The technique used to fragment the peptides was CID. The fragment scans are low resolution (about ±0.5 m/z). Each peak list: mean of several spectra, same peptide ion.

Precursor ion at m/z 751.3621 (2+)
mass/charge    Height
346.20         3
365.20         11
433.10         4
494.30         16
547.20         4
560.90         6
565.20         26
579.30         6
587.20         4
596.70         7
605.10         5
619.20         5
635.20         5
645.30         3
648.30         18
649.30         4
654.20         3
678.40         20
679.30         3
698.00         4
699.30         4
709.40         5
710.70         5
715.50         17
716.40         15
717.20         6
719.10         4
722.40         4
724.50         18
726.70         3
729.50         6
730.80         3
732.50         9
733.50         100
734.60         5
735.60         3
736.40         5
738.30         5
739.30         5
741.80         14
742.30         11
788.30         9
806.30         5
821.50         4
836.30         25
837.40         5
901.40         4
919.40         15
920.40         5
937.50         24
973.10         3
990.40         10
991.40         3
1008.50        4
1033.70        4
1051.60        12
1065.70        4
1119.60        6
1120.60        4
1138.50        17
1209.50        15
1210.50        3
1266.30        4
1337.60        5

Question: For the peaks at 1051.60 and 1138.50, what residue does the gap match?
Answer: Difference 86.90, in line with serine (S) (residue mass 87.03).

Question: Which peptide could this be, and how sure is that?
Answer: {"EYASNTSALAEFAK": "99%"}

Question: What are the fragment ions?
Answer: 346.20 is b3-H2O+, 365.20 is y3+, 433.10 is b4-H2O+, 494.30 is y4+, 565.20 is b5+ or y5+, 648.30 is b6-H2O+, 678.40 is y6+, 679.30 is y6+ isotope, 732.50 is y7-NH3+, 736.40 is b7-NH3+, 742.30 is parent-H2O++, 806.30 is b8-H2O+, 836.30 is y8+, 837.40 is y8+ isotope, 919.40 is b9-H2O+ or y9-H2O+, 937.50 is y9+ or b9+, 990.40 is b10-H2O+, 1008.50 is b10+, 1051.60 is y10+, 1119.60 is b11-H2O+, 1138.50 is y11+, 1209.50 is y12+, 1210.50 is y12+ isotope, 1337.60 is b13-H2O+